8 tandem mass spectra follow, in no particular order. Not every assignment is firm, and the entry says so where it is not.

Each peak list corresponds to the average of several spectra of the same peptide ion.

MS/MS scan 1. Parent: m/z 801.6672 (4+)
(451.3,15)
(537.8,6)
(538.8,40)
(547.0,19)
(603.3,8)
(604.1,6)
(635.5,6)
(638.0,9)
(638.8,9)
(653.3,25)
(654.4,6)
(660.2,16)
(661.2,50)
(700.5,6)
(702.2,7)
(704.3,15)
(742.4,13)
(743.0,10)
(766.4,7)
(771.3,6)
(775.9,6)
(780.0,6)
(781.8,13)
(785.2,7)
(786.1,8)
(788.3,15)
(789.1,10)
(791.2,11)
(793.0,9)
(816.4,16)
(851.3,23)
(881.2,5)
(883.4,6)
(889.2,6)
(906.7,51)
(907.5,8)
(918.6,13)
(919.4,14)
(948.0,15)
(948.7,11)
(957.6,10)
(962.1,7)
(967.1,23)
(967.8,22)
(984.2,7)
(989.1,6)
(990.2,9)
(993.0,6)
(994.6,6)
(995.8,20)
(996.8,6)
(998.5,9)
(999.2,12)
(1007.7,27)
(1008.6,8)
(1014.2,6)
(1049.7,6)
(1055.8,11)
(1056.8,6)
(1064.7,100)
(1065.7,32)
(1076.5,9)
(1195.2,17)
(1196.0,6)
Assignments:
451.3 y1 +K(+304.21)
653.3 y3 +DS
816.4 y4 +Y
1076.5 y6 +PY
538.8 y6(2+)
906.7 b13(2+)
1007.7 b15(2+) +TT
1064.7 b16(2+) +N
948.0 b14-18(2+)
998.5 b15-18(2+)
1055.8 b16-18(2+)
654.4 y3 13C
Peptide candidates:
1. (+304.21)-IIIDSNNNPEHFLTTNPYYDSK(+304.21) 90%
Intensity explained: 36%

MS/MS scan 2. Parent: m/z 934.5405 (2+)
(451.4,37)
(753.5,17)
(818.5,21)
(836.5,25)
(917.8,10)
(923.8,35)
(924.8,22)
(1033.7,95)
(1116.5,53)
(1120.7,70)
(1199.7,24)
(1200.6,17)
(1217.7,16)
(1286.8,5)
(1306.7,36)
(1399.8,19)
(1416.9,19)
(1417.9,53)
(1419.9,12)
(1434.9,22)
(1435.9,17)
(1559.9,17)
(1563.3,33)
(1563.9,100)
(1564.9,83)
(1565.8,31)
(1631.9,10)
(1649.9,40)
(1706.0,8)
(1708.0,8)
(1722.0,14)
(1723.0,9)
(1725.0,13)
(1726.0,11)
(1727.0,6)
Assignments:
451.4 y1 +K(+304.21)
1033.7 y7
1120.7 y8 +S
1306.7 y9 +W
1434.9 y10 +Q
1116.5 b7
1217.7 b8 +T
1417.9 b10 +IS
1416.9 y10-18
818.5 b4-17
1199.7 b8-18
1399.8 b10-18
1200.6 b8-18 13C
1435.9 y10 13C
Peptide candidates:
1. (+304.21)-EQWSPALTISK(+304.21) 99%
Intensity explained: 49%

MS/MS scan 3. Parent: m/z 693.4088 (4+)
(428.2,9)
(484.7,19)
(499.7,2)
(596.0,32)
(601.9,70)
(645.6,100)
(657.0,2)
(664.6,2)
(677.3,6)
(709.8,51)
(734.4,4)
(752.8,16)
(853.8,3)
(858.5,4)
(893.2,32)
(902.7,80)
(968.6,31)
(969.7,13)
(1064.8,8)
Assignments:
752.8 y13(2+)
853.8 y15(2+) +TT
601.9 y16(3+) +P
677.3 y18(3+) +IL
709.8 y19(3+) +P
428.2 b5(2+)
968.6 b6 +L
484.7 b6(2+)
893.2 y16-18(2+)
645.6 y11(2+) or b3
969.7 b6 13C
Peptide candidates:
1. (+304.21)-LNLPILPTTTIGSFPQTVELRR 90%
Intensity explained: 72%

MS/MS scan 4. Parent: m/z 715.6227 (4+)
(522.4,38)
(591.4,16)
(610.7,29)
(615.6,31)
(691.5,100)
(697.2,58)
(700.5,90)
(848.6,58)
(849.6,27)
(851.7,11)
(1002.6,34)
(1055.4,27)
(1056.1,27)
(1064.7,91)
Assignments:
522.4 y2 +AK(+304.21)
697.2 y10(2+)
848.6 b5
610.7 b9(2+)
1064.7 b17(2+)
1055.4 b17-18(2+)
849.6 b5 13C
Peptide candidates:
1. (+304.21)-SDLDIVSN(+0.98)ASC(+57.02)TTNC(+57.02)LAPLAK(+304.21) 35%
2. (+304.21)-SDLDIVSNASC(+57.02)TTN(+0.98)C(+57.02)LAPLAK(+304.21) 20%
The fragments leave the site open.

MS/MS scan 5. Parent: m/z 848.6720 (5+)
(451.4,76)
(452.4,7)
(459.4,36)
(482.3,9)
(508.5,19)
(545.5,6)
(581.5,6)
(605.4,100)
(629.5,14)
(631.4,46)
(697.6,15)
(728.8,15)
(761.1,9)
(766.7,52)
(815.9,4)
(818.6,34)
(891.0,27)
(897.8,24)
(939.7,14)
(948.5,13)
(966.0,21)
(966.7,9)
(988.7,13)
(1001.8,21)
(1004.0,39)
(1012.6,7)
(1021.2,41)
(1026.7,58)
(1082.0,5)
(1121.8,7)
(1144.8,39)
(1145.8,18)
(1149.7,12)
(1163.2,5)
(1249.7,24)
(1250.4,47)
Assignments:
451.4 y1 +K(+304.21)
1144.8 y8
1004.0 y25(3+)
818.6 b5
988.7 b7 +VA
1249.7 b20(2+)
452.4 y1 13C
1145.8 y8 13C
Peptide candidates:
1. (+304.21)-TLVEAVAENC(+57.02)PNAFIHIISNPVNSTVPIAAEVLK(+304.21) 60%

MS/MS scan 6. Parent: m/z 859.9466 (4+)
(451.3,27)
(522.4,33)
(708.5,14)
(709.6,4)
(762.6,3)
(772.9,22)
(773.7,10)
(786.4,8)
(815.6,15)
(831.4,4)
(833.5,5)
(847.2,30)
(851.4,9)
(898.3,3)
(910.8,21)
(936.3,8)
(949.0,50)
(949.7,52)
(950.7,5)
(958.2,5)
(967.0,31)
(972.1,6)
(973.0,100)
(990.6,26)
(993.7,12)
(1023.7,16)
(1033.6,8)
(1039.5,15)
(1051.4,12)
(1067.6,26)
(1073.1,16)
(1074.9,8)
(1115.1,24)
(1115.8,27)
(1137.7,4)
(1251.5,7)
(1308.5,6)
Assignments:
451.3 y1 +K(+304.21)
522.4 y2 +A
708.5 y3 +W
993.7 y6 +GNN
949.0 b14(2+)
1051.4 b16(2+) +FG
1115.1 b17(2+) +Q
1251.5 b21(2+)
1308.5 b22(2+) +N
709.6 y3 13C
Peptide candidates:
1. (+304.21)-TGPYGQIFRPDNFVFGQSGAGNNWAK(+304.21) 90%
Intensity explained: 28%

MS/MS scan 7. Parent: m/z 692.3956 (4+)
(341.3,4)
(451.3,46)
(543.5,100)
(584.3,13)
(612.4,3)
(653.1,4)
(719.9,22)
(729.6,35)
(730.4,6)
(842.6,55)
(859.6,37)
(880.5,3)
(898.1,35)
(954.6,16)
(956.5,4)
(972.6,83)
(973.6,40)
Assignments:
451.3 y1 +K(+304.21)
341.3 y3(2+) +VM
719.9 y10(2+)
898.1 y13(2+) +LQD
859.6 b6
972.6 b7 +I
543.5 b8(2+) +L
729.6 b11(2+) +QDE
954.6 y14(2+) or b7-18
973.6 b7 13C
Peptide candidates:
1. (+304.21)-VLSVVGILQDEVDPMVSVMK(+304.21) 90%
Intensity explained: 83%

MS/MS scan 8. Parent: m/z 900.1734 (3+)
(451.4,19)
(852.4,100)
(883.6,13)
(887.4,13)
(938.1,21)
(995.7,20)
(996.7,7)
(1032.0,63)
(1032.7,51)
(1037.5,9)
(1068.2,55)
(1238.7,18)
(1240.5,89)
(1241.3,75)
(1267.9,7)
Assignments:
451.4 y1 +K(+304.21)
995.7 y6
852.4 b12(2+)
1032.0 b15(2+) +LVF
887.4 y13-18(2+)
996.7 y6 13C
Peptide candidates:
1. (+304.21)-MLNEDELRDAVLLVFANK(+304.21) 60%

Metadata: Source organism: Arabidopsis thaliana. Precursor fragmentation: CID. Fragment m/z values are accurate only to about 0.5.